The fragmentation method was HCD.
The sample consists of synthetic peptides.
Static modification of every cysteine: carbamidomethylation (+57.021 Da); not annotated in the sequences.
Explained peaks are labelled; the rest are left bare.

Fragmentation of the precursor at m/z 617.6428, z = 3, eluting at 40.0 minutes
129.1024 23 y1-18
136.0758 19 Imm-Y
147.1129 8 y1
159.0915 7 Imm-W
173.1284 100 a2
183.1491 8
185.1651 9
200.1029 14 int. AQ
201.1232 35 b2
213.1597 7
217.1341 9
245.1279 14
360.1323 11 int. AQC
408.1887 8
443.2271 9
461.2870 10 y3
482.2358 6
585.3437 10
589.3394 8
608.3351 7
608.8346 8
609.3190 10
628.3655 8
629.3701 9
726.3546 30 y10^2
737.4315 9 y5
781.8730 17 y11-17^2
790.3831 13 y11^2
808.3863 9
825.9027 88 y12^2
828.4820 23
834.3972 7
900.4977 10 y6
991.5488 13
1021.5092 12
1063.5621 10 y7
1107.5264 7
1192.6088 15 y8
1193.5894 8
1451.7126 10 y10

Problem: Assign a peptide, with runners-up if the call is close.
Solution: TVAQCVEYYYIWKK (99%)

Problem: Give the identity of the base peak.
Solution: The ion a2 gives the peak at m/z 173.1284; it corresponds to the first 2 residues (TV), charge 1+, minus CO.

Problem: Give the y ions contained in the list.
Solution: y1, y3, y5, y6, y7, y8, y10, y11 and y12.